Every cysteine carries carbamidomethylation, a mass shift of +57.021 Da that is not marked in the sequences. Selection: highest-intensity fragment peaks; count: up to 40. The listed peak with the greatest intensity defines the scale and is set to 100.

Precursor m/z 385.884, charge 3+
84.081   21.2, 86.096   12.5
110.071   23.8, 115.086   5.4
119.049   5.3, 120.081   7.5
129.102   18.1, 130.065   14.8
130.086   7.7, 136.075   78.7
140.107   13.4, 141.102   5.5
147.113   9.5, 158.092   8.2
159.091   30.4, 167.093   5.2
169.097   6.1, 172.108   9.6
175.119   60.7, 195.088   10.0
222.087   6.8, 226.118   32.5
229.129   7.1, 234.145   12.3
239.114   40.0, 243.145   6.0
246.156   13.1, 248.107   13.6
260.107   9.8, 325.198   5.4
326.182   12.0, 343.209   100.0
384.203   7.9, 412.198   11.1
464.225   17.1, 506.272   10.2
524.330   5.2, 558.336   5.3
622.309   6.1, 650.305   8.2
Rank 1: K(+56.03)DAHSTLLSK, 35%
Neutral mass: 1154.630 Da
Assigned peaks: 84.081 = imm. K-NH3, 86.096 = imm. L/I, 110.071 = imm. H, 129.102 = y1-H2O, 130.086 = y1-NH3, 147.113 = y1, 234.145 = y2

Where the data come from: The study covers Escherichia coli and Homo sapiens. The sample: strain: A549; material: cells; treatment: no fixation; dose: 1 mM labeling reagent; time: 30 min labeling; medium: Ham's F-12K with 10% FBS. Digested with trypsin. Mass spectrometer Orbitrap Eclipse, fragmentation HCD.